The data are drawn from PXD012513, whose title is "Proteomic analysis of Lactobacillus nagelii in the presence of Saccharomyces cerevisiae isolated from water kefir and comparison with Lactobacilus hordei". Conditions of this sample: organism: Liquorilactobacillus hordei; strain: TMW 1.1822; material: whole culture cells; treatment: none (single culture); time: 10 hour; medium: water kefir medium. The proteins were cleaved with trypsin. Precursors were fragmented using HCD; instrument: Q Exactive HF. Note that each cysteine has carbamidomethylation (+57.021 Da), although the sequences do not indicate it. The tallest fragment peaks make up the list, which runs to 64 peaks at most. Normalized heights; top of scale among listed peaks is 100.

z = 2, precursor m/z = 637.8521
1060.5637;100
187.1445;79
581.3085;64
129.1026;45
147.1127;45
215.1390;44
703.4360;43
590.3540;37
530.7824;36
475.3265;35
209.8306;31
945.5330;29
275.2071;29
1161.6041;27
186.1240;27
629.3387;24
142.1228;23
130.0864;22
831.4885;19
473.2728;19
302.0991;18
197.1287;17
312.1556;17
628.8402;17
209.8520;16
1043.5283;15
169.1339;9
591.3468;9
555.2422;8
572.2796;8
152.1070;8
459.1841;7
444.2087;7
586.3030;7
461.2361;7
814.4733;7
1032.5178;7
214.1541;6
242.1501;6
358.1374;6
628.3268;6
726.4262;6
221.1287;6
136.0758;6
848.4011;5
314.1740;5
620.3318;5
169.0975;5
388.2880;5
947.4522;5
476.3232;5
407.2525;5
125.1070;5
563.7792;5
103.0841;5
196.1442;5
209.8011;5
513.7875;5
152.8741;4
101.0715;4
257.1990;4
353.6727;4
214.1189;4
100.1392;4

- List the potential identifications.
  LTDNQLDSLKK
Chance of being right: 99%
Also possible: -

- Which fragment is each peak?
  101.0715 is imm(Q), 129.1026 is y1-H2O, 130.0864 is y1-NH3, 147.1127 is y1, 187.1445 is a2, 197.1287 is b2-H2O, 214.1541 is internal QL-CO, 215.1390 is b2, 242.1501 is internal QL, 257.1990 is y2-H2O, 275.2071 is y2, 312.1556 is b3-H2O, 358.1374 is internal DNQ, 388.2880 is y3, 444.2087 is b4, 459.1841 is internal TDNQ, 473.2728 is y8 2+, 475.3265 is y4, 530.7824 is y9 2+, 555.2422 is b5-NH3, 581.3085 is y10 2+, 590.3540 is y5, 628.8402 is p-H2O 2+, 629.3387 is p-NH3 2+, 703.4360 is y6, 814.4733 is y7-NH3, 831.4885 is y7, 945.5330 is y8, 1043.5283 is y9-NH3, 1060.5637 is y9, 1161.6041 is y10

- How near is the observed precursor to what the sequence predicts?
  The m/z should be 637.8512 in theory, so the error is +1.5 ppm.

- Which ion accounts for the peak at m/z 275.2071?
  The peak at m/z 275.2071 is y2: the last 2 residues (KK), charge 1+.

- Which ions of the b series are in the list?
  b2 and b4.

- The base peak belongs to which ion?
  Ion: y9. m/z: 1060.5637. Corresponds to the last 9 residues (DNQLDSLKK), charge 1+.